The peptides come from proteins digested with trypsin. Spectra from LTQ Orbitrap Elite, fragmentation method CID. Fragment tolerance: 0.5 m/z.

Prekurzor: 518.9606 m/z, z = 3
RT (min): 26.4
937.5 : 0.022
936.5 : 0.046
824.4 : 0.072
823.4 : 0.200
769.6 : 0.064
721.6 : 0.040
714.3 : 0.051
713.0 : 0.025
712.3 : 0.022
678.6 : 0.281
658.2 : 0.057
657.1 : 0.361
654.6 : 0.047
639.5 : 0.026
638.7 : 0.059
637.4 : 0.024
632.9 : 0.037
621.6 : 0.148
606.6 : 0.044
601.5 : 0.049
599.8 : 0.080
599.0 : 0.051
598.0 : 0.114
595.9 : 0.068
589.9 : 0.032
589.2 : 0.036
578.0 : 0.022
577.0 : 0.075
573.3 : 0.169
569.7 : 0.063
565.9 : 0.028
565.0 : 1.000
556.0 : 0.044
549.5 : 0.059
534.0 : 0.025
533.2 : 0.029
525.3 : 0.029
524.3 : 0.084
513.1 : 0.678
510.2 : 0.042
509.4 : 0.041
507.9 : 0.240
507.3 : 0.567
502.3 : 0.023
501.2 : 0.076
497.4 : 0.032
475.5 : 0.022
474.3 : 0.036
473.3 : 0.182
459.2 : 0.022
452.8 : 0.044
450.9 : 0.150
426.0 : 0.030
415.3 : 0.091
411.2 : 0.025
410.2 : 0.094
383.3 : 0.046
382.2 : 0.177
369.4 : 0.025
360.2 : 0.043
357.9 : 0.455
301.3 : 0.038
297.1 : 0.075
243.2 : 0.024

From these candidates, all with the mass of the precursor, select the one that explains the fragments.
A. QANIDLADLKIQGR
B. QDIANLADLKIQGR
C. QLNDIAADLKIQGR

It is A, QANIDLADLKIQGR.

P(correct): 99%
What each peak is:
- y6 2+, 357.9
- y3, 360.2
- b4-NH3, 410.2
- b4-NH3 iso1, 411.2
- y7 2+, 415.3
- y8 2+, 450.9
- y4, 473.3
- y4 iso1, 474.3
- y9 2+, 507.3
- precursor-H2O 3+, 513.1
- b5-H2O, 524.3
- y10 2+, 565.0
- y5, 601.5
- y11 2+, 621.6
- y12 2+, 678.6
- b8-H2O, 823.4
- b8-H2O iso1, 824.4